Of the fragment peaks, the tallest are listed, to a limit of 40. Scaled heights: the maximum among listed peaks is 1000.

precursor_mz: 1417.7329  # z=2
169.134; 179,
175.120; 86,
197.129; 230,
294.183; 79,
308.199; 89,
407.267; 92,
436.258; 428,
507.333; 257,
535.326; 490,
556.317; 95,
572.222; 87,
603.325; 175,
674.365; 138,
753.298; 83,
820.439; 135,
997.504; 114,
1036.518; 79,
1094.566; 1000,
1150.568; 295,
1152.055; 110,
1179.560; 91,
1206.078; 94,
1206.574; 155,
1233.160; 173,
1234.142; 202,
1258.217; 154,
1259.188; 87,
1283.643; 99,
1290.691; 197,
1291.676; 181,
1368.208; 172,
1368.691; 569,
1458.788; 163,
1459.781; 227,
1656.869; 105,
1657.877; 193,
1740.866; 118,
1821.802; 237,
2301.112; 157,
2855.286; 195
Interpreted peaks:
1094.566	y10
535.326	b5
436.258	int(PPLQ)
1150.568	y22^2+
507.333	a5
197.129	b2
1459.781	y14 iso1
1290.691	y12
1657.877	y16 iso1
169.134	a2
603.325	y5
1368.208	y26^2+
1458.788	y14
1206.574	y23-17^2+ iso1
674.365	y6
820.439	b8
1740.866	b17
997.504	y9
1656.869	y16
1206.078	y23-17^2+
407.267	b4
308.199	int(PPL)
175.120	y1
1036.518	y20^2+
294.183	b3
Putative peptide: VPPLQPMGPTC[+57.0215]PTPAPVPPPEAPSPFR
Chance of being right: 99%
PTMs: carbamidomethylation on C11 | Elemental formula: C130H200N32O35S2 | Calculated mass: 2833.4295 Da | Precursor error: +7.7 ppm | Bonds covered: 15 of 26 | From protein: Proline-, glutamic acid- and leucine-rich protein 1 (PELP1, Q8IZL8) | Position in protein: 635-661 | Measured neutral mass: 2833.451 Da

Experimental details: The sample was sourced from Homo sapiens. Conditions of this sample: material: cell line; strain: A2780. Proteins were digested with trypsin. Precursors were fragmented using HCD.